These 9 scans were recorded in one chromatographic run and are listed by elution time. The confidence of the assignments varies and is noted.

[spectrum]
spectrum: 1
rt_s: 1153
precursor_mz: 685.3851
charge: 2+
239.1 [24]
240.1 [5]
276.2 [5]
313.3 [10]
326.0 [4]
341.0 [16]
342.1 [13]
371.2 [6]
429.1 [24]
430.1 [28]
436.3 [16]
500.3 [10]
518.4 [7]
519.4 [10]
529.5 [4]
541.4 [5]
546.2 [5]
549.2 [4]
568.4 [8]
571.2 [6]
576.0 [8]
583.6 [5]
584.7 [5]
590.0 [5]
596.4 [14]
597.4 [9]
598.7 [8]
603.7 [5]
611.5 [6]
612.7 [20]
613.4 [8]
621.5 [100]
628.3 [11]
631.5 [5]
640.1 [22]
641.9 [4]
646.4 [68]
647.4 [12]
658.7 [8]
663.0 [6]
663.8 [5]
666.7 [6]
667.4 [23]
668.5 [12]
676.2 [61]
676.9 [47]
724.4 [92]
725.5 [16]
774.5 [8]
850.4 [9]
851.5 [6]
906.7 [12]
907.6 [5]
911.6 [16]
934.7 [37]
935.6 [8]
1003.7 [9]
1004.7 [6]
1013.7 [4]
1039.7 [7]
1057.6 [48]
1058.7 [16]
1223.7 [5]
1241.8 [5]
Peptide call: [+57.0215]-VRPSVKPIC[+57.0215]EK - 0.70; alternatively something unlisted - 0.30
Assigned peaks: 276.2 -> y2 +EK; 436.3 -> y3 +C[+57.0215]; 549.2 -> y4 +I; 646.4 -> y5 +P; 774.5 -> y6 +K; 1057.6 -> y9 +PSV; 529.5 -> y9^2+; 313.3 -> b2 +[+57.0215]-VR; 596.4 -> b5 +PSV; 724.4 -> b6 +K; 934.7 -> b8 +PI; 1223.7 -> b10 +C[+57.0215]E; 612.7 -> b10^2+; 628.3 -> y5-H2O; 1039.7 -> y9-H2O; 568.4 -> a5; 906.7 -> a8; 676.2 -> precursor-H2O^2+; 647.4 -> y5 iso1; 725.5 -> b6 iso1; 935.6 -> b8 iso1; 1058.7 -> y9 iso1

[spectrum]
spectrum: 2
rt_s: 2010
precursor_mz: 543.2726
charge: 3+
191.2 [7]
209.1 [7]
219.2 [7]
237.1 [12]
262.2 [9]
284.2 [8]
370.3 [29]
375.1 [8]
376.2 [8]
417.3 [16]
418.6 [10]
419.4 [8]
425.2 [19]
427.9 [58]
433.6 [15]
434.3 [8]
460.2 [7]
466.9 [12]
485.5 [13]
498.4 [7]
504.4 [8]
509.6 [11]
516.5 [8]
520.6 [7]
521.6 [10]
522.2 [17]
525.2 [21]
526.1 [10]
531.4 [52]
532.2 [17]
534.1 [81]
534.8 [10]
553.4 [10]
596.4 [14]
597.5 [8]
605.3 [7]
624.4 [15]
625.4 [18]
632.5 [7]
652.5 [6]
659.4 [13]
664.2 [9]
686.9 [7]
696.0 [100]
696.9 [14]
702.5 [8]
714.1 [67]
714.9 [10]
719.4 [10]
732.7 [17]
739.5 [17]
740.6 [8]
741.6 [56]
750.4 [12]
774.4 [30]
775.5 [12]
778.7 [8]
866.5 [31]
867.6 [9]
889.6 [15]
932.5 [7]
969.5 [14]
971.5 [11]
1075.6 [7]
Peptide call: RLFNQN[+0.9840]DSVKYDK - 0.98
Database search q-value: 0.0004
Protein's organism: Staphylococcus aureus
Assigned peaks: 262.2 -> y2 +DK; 425.2 -> y3 +Y; 553.4 -> y4 +K; 652.5 -> y5 +V; 739.5 -> y6 +S; 370.3 -> y6^2+; 427.9 -> y7^2+ +D; 969.5 -> y8 +N[+0.9840]; 485.5 -> y8^2+; 417.3 -> b3 +RLF; 209.1 -> b3^2+; 531.4 -> b4 +N; 659.4 -> b5 +Q; 774.4 -> b6 +N[+0.9840]; 889.6 -> b7 +D; 1075.6 -> b9 +SV; 741.6 -> b12^2+ +KYD; 740.6 -> y6 iso1; 775.5 -> b6 iso1

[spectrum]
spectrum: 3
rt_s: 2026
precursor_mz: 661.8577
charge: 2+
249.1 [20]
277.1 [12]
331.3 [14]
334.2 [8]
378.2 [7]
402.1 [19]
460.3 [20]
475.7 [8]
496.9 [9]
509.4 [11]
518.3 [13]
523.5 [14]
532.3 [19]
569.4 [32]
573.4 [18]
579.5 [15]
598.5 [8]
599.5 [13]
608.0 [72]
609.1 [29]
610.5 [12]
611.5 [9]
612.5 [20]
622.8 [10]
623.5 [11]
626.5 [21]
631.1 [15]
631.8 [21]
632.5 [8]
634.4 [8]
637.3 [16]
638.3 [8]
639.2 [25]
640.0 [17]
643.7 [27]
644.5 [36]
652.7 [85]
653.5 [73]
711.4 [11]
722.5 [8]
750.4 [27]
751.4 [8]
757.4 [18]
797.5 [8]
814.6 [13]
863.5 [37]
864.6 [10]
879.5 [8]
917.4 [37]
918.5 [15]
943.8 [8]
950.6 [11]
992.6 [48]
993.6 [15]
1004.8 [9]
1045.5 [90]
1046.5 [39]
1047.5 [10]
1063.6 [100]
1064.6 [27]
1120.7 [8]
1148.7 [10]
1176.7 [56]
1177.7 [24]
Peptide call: no confident match

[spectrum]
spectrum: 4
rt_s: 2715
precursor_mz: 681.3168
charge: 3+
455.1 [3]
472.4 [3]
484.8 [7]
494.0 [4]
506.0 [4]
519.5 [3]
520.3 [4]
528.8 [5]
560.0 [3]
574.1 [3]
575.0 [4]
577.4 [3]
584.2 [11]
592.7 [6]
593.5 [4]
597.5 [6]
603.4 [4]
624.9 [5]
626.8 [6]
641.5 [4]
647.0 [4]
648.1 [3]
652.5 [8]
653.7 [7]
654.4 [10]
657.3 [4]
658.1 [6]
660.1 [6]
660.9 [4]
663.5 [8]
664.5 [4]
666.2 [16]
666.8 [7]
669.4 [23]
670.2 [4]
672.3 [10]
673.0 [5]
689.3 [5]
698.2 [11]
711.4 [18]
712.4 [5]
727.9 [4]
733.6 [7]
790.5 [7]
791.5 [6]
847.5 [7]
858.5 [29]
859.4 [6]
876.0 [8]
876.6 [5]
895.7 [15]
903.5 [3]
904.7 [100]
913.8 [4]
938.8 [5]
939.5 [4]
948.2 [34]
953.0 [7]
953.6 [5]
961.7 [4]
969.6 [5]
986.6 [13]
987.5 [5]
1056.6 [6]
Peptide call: FSGGNNAGHTIQFGGE[+57.0215]TYK - 0.60; alternatively FSGGNNAGHTIQFGGETYK[+57.0215] - 0.15; alternatively something unlisted - 0.25
Too few site-determining ions to place the modification firmly.
Assigned peaks under the best match: 654.4 -> y5; 711.4 -> y6 +G; 858.5 -> y7 +F; 986.6 -> y8 +Q; 669.4 -> y11^2+ +HTI; 698.2 -> y12^2+ +G; 904.7 -> y17^2+; 948.2 -> y18^2+ +S; 577.4 -> b6; 1056.6 -> b11; 666.2 -> b13^2+ +QF; 895.7 -> y17-H2O^2+; 712.4 -> y6 iso1; 859.4 -> y7 iso1; 987.5 -> y8 iso1

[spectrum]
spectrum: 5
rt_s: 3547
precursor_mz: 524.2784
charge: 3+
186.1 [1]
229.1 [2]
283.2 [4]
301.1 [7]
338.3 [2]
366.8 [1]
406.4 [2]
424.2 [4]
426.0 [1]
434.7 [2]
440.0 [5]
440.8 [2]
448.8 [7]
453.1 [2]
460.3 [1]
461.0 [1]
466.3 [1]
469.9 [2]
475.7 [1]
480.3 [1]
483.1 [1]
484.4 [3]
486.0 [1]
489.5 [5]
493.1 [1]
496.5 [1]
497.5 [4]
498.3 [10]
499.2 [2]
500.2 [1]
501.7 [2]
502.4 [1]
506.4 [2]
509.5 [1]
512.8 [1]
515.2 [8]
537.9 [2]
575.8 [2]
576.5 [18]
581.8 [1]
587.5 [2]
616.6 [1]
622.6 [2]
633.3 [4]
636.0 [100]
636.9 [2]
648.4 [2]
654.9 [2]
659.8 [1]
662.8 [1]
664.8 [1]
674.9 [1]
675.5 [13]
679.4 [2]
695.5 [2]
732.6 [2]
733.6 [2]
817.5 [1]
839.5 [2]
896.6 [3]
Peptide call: DGQPVDK[+57.0215]VVGFQPK - 0.35; alternatively something unlisted - 0.65
Assigned peaks: 576.5 -> y5; 675.5 -> y6 +V; 338.3 -> y6^2+; 636.0 -> y11^2+; 301.1 -> b3 +DGQ; 497.5 -> b5 +PV; 896.6 -> b8 +DK[+57.0215]V; 448.8 -> b8^2+; 498.3 -> b9^2+ +V; 283.2 -> b3-H2O; 440.0 -> b8-H2O^2+; 489.5 -> b9-H2O^2+

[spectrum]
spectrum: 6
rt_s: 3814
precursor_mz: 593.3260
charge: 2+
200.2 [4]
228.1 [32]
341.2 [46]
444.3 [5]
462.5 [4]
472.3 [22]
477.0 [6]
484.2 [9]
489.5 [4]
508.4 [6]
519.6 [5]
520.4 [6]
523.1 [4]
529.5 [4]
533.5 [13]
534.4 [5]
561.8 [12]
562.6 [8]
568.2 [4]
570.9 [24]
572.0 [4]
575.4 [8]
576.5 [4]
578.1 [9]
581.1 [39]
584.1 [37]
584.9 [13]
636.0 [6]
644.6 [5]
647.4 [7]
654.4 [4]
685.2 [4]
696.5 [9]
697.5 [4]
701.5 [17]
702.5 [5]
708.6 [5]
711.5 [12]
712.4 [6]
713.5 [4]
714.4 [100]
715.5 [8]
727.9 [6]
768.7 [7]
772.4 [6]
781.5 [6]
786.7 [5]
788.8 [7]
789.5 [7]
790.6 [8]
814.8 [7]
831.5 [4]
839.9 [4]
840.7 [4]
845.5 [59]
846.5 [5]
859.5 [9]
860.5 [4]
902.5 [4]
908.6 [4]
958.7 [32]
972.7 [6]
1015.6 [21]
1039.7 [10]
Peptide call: [+57.0215]-IGIMPGYIHK - 0.85; alternatively something unlisted - 0.15
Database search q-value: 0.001
Protein's organism: Staphylococcus aureus
Assigned peaks: 714.4 -> y6; 845.5 -> y7 +M; 958.7 -> y8 +I; 1015.6 -> y9 +G; 508.4 -> y9^2+; 228.1 -> b2 +[+57.0215]-IG; 341.2 -> b3 +I; 472.3 -> b4 +M; 902.5 -> b8; 1039.7 -> b9 +H; 200.2 -> a2; 444.3 -> a4; 584.1 -> precursor-H2O^2+; 715.5 -> y6 iso1; 846.5 -> y7 iso1

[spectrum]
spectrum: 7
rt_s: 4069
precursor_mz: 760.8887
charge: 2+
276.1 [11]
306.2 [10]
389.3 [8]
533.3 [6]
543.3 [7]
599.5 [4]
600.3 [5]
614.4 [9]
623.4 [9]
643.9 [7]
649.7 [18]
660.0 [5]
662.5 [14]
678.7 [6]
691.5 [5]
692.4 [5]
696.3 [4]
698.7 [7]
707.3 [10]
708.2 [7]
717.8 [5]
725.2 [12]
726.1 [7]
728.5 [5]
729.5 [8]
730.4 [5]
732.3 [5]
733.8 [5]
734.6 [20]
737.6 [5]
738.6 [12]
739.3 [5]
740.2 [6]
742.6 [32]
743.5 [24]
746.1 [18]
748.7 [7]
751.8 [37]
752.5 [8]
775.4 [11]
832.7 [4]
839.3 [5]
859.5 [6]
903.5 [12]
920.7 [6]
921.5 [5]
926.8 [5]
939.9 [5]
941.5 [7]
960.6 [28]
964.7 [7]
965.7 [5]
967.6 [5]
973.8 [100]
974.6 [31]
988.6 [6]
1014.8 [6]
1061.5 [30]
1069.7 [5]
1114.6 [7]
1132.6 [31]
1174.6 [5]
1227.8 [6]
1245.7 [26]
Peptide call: FQLATGQLEE[+57.0215]TAR - 0.70; alternatively something unlisted - 0.30
Assigned peaks: 662.5 -> y5; 775.4 -> y6 +L; 903.5 -> y7 +Q; 960.6 -> y8 +G; 1061.5 -> y9 +T; 1132.6 -> y10 +A; 1245.7 -> y11 +L; 623.4 -> y11^2+; 276.1 -> b2 +FQ; 389.3 -> b3 +L; 859.5 -> b8; 988.6 -> b9 +E; 1174.6 -> b10 +E[+57.0215]; 1114.6 -> y10-H2O; 1227.8 -> y11-H2O; 614.4 -> y11-H2O^2+; 543.3 -> b5-H2O; 600.3 -> b6-H2O; 728.5 -> b7-H2O; 729.5 -> b7-NH3; 751.8 -> precursor-H2O^2+

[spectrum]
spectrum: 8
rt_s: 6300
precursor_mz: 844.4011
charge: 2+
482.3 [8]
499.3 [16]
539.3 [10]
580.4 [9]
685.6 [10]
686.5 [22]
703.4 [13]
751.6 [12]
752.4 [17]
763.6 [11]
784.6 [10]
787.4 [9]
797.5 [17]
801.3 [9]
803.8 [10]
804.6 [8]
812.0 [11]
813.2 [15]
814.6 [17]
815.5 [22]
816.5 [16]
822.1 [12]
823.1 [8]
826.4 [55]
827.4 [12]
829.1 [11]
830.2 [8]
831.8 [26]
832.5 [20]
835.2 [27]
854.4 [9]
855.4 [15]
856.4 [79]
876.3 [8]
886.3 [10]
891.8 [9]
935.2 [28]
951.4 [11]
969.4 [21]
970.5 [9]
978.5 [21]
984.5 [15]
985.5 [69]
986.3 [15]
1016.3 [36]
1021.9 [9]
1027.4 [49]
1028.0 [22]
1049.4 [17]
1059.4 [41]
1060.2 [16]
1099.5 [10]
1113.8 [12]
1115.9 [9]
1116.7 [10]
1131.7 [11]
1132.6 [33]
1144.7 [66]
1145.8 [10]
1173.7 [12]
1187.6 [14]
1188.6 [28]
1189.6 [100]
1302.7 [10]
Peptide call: ALSNLGFEP[+15.9949]YFEER - 0.70; alternatively something unlisted - 0.30
Assigned peaks: 580.4 -> y4; 856.4 -> y6 +P[+15.9949]Y; 985.5 -> y7 +E; 1132.6 -> y8 +F; 1189.6 -> y9 +G; 1302.7 -> y10 +L; 752.4 -> y12^2+ +SN; 499.3 -> b5; 703.4 -> b7 +GF; 832.5 -> b8 +E; 482.3 -> b5-NH3; 539.3 -> b6-NH3; 815.5 -> b8-NH3

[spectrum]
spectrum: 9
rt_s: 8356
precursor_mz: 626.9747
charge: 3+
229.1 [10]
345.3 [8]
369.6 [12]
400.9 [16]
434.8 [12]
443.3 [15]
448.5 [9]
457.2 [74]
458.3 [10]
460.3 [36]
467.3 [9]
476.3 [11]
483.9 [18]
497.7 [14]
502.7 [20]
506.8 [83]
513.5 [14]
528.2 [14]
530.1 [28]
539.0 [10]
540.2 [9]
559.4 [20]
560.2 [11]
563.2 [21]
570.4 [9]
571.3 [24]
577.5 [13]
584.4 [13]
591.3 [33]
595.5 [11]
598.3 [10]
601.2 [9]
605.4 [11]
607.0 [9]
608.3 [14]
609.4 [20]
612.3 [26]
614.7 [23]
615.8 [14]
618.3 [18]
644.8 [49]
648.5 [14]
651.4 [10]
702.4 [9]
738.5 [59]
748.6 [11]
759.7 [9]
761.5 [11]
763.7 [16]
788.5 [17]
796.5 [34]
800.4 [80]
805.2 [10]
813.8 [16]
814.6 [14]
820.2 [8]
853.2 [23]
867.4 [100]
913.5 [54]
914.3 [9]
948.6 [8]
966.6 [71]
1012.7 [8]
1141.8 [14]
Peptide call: M[+15.9949]TVAE[-18.0106]VGNIVEFMDGLR - 0.50; alternatively M[+15.9949]T[-18.0106]VAEVGNIVEFMDGLR - 0.40; alternatively something unlisted - 0.10
Too few site-determining ions to place the modification firmly.
Protein's organism: Staphylococcus aureus
Assigned peaks under the best match: 345.3 -> y3 +GLR; 460.3 -> y4 +D; 591.3 -> y5 +M; 738.5 -> y6 +F; 867.4 -> y7 +E; 966.6 -> y8 +V; 483.9 -> y8^2+; 800.4 -> b8; 400.9 -> b8^2+; 913.5 -> b9 +I; 457.2 -> b9^2+; 1012.7 -> b10 +V; 506.8 -> b10^2+; 571.3 -> b11^2+ +E; 644.8 -> b12^2+ +F; 796.5 -> b15^2+ +MDG; 853.2 -> b16^2+ +L; 443.3 -> y4-NH3; 914.3 -> b9 iso1

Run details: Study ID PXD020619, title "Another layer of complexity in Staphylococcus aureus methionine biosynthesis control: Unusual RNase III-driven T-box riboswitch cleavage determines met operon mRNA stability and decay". Material from Staphylococcus aureus subsp. aureus str. Newman was analysed. Sample details: strain: Newman; material: cells; medium: chemically defined medium without methionine; treatment: methionine addition after methionine deprivation; dose: 10 mM methionine; time: 60 min after methionine addition; method: Orbitrap Elite, label-free. The digestion used trypsin. Fragmentation | CID. Fragment tolerance: 0.5 m/z.